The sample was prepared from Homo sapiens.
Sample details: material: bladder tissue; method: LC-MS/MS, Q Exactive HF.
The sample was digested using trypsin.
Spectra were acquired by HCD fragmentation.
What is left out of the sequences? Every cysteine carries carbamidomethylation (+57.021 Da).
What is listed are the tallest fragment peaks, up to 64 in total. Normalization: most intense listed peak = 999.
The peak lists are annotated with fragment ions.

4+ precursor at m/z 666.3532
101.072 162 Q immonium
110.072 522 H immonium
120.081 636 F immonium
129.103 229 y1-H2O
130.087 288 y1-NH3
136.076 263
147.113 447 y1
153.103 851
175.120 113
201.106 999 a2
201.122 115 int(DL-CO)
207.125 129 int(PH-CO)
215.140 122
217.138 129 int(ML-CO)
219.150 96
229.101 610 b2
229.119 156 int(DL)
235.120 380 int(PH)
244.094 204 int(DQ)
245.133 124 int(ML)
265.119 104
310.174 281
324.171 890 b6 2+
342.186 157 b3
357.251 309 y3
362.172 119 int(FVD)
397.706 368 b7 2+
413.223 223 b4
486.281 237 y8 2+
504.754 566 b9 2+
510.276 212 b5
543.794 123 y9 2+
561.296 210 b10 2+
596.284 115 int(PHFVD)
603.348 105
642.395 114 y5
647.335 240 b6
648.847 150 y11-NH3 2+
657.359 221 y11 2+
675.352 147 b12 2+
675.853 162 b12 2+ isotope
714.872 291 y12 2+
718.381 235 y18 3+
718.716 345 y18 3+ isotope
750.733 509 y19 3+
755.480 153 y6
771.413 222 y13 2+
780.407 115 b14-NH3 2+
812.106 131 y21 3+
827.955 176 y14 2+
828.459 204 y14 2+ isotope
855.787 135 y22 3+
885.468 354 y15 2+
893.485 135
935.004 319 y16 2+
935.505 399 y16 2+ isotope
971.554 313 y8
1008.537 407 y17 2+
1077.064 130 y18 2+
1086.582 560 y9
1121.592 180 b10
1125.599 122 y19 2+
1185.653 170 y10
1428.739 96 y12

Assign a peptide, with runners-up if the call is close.
PMLAPHFVDLLDQVDSELREPLK [0.99]

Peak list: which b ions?
b2, b3, b4, b5, b6, b7, b9, b10 and b12.

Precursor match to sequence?
From the calculated m/z, 666.3532, an error of 0.0 ppm follows.

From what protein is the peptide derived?
AP-5 complex subunit beta-1 (AP5B1, Q2VPB7), residues 498 to 520.

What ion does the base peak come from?
m/z 201.106 corresponds to a2, i.e. the first 2 residues (PM), charge 1+, minus CO.